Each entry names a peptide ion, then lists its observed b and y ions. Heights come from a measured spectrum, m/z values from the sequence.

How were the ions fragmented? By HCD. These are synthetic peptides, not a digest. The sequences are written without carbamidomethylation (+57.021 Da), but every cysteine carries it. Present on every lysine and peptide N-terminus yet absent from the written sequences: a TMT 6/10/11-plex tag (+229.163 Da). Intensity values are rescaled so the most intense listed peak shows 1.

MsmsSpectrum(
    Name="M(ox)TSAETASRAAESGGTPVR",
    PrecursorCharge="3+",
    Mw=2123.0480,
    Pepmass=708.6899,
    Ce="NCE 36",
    mz=[175.119, 371.240, 377.206, 529.309, 586.331, 590.795, 594.310, 629.829, 636.322, 673.363, 680.352, 726.354, 765.365, 780.392, 798.380, 802.405, 823.908, 826.891, 866.413, 873.442, 874.432, 877.415, 937.450, 944.480, 975.475],
    relInt=[0.600, 0.080, 0.070, 0.050, 0.120, 0.050, 0.070, 0.160, 0.060, 0.630, 0.560, 0.060, 0.130, 0.120, 0.070, 0.270, 1.000, 0.080, 0.110, 0.250, 0.360, 0.170, 0.070, 0.420, 0.070],
    assignment=["y1+", "y3+", "b1+", "y5+", "y6+", "b9++", "y12++", "y13++", "b4+", "y7+", "y14++", "b12++", "b5+", "y16++", "b14++", "y8+", "y17++", "b15++", "b6+", "y9+", "y18++", "b16++", "b7+", "y10+", "b18++"]
)

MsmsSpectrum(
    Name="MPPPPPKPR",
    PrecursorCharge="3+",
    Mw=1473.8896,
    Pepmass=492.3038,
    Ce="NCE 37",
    mz=[175.119, 272.172, 361.211, 363.745, 412.271, 458.263, 460.798, 509.324, 555.316, 557.850, 602.370, 629.430, 726.482, 823.535, 920.588, 1017.641, 1114.693],
    relInt=[0.150, 0.060, 1.000, 0.020, 0.180, 0.190, 0.470, 0.570, 0.020, 0.380, 0.060, 0.020, 0.220, 0.290, 0.320, 0.140, 0.030],
    assignment=["y1+", "y2+", "b1+", "y4++", "y5++", "b2+", "y6++", "y7++", "b3+", "y8++", "b7++", "y3+", "y4+", "y5+", "y6+", "y7+", "y8+"]
)

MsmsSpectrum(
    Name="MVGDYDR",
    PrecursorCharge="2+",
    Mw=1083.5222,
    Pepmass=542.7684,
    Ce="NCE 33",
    mz=[175.119, 290.146, 361.211, 453.209, 460.279, 517.301, 568.236, 625.258, 632.328, 724.326, 795.391, 910.418],
    relInt=[0.860, 0.020, 0.230, 0.920, 0.130, 0.060, 0.020, 0.070, 1.000, 0.130, 0.110, 0.480],
    assignment=["y1+", "y2+", "b1+", "y3+", "b2+", "b3+", "y4+", "y5+", "b4+", "y6+", "b5+", "b6+"]
)

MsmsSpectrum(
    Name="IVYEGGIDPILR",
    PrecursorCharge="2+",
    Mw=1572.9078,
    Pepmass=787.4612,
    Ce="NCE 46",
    mz=[175.119, 288.203, 343.254, 401.287, 442.323, 498.340, 605.386, 734.429, 791.450, 840.494, 848.472, 961.556, 1076.583],
    relInt=[0.470, 0.080, 0.480, 0.020, 0.260, 1.000, 0.110, 0.070, 0.060, 0.020, 0.140, 0.010, 0.070],
    assignment=["y1+", "y2+", "b1+", "y3+", "b2+", "y4+", "b3+", "b4+", "b5+", "y8+", "b6+", "b7+", "b8+"]
)

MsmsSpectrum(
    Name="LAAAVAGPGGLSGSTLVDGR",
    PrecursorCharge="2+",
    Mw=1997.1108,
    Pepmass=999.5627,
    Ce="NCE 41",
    mz=[175.119, 232.140, 343.254, 347.167, 414.291, 446.236, 485.328, 556.366, 559.320, 655.434, 660.367, 726.471, 747.400, 783.493, 804.421, 891.453, 937.567, 994.588, 1004.537, 1061.559, 1118.580, 1215.633, 1272.654, 1343.691, 1442.760, 1513.797, 1584.834, 1655.871],
    relInt=[0.130, 1.000, 0.480, 0.070, 0.540, 0.040, 0.680, 0.760, 0.040, 0.310, 0.020, 0.160, 0.030, 0.140, 0.050, 0.050, 0.020, 0.040, 0.020, 0.020, 0.020, 0.050, 0.080, 0.090, 0.040, 0.030, 0.020, 0.020],
    assignment=["y1+", "y2+", "b1+", "y3+", "b2+", "y4+", "b3+", "b4+", "y5+", "b5+", "y6+", "b6+", "y7+", "b7+", "y8+", "y9+", "b9+", "b10+", "y10+", "y11+", "y12+", "y13+", "y14+", "y15+", "y16+", "y17+", "y18+", "y19+"]
)

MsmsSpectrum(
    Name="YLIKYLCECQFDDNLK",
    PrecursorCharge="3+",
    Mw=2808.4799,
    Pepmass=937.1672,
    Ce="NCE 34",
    mz=[376.276, 393.234, 488.833, 489.360, 506.318, 570.365, 603.403, 619.402, 626.907, 634.811, 706.922, 718.430, 771.444, 833.457, 851.459, 915.488, 976.660, 980.525, 989.023, 1046.536, 1096.050, 1104.049, 1108.584, 1139.723, 1152.592, 1161.071, 1209.134, 1217.613, 1268.614, 1397.657, 1412.838, 1557.688, 1670.772],
    relInt=[0.950, 0.470, 0.500, 0.380, 0.440, 0.670, 1.000, 0.330, 0.760, 0.030, 0.400, 0.600, 0.510, 0.500, 0.370, 0.570, 0.120, 0.460, 0.150, 0.320, 0.160, 0.300, 0.120, 0.070, 0.110, 0.140, 0.110, 0.070, 0.120, 0.060, 0.020, 0.090, 0.020],
    assignment=["y1+", "b1+", "b4++", "y2+", "b2+", "b5++", "y3+", "b3+", "b6++", "y8++", "b7++", "y4+", "b8++", "y5+", "b9++", "b10++", "b4+", "y6+", "b11++", "b12++", "y13++", "b13++", "y7+", "b5+", "y14++", "b14++", "y15++", "b15++", "y8+", "y9+", "b7+", "y10+", "y11+"]
)